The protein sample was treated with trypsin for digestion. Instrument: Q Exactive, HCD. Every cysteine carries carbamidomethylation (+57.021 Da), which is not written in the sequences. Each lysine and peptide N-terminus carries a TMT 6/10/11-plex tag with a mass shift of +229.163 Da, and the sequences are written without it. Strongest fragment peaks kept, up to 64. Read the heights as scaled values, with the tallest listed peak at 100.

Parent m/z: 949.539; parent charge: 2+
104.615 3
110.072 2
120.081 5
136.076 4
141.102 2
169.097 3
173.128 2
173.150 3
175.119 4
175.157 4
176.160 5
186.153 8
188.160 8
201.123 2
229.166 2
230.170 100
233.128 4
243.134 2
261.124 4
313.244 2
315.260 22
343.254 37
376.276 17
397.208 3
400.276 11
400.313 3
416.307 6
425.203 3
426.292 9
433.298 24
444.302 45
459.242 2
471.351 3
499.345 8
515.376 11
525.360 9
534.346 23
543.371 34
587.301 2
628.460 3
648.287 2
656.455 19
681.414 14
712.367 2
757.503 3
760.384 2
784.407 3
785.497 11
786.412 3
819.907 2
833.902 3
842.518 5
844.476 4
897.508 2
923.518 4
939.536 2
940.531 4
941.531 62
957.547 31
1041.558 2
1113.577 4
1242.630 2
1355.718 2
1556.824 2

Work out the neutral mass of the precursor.
M = (m/z − 1.00728) × 2 = 1897.063 Da.

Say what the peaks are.
376.28: y1 | 433.30: y2 | 534.35: y3 | 681.41: y4 | 844.48: y5 | 941.53: y6 | 1113.58: y8 | 1242.63: y9 | 343.25: b1 | 444.30: b2 | 543.37: b3 | 656.46: b4 | 785.50: b5 | 842.52: b6 | 957.55: b7 | 923.52: y6-H2O | 426.29: b2-H2O | 525.36: b3-H2O | 939.54: b7-H2O | 315.26: a1 | 416.31: a2 | 515.38: a3 | 628.46: a4 | 757.50: a5 | 940.53: parent-H2O^2 | 173.13: int TV-CO | 201.12: int TV | 233.13: int PY-CO | 243.13: int LE | 261.12: int PY | 120.08: F immonium | 136.08: Y immonium | 230.17: whole tag

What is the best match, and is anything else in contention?
LTVLEGDPYFTGK
Conf.: secure, 99%

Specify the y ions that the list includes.
y1, y2, y3, y4, y5, y6, y8 and y9.

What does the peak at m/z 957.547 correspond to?
m/z 957.547 represents b7, namely the first 7 residues (LTVLEGD), charge 1+.